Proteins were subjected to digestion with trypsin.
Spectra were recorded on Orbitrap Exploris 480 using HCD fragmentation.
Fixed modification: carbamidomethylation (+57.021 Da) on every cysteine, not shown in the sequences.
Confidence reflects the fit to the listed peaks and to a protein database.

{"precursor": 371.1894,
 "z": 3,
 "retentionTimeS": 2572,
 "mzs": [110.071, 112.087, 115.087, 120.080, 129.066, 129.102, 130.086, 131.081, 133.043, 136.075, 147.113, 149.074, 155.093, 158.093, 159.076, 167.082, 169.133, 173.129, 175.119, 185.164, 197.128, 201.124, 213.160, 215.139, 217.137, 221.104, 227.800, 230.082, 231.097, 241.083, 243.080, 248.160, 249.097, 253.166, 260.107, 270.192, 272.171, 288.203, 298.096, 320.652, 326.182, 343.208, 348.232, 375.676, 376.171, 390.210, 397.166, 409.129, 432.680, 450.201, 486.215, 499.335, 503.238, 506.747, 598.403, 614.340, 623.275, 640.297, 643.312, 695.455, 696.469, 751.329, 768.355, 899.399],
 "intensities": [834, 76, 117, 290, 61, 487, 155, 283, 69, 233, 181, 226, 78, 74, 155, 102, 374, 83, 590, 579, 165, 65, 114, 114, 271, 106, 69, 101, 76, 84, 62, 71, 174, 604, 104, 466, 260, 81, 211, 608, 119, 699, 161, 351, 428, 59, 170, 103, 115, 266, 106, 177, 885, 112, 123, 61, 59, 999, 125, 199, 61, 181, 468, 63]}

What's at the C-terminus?
Residue: arginine (R).

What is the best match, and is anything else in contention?
VLMQHCPAR, 0.99

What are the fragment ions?
640.297: y_5+ | 503.238: y_4+ | 110.071: imm H | 343.208: y_3+ | 320.652: y_5++ | 175.119: y_1+ | 185.164: a_2+ | 768.355: y_6+ | 376.171: b_6-H2O++ | 450.201: y_7++ | 298.096: internal HC | 397.166: internal MQH | 326.182: y_3-NH3+ | 213.160: b_2+ | 506.747: y_8++ | 486.215: y_4-NH3+ | 260.107: internal MQ | 112.087: imm R-NH3 | 158.093: y_1-NH3+ | 133.043: imm C(cam) | 899.399: y_7+ | 623.275: y_5-NH3+

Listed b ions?
b2.

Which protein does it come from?
Lysine-specific demethylase 2A (Kdm2a, P59997), residues 835 to 843.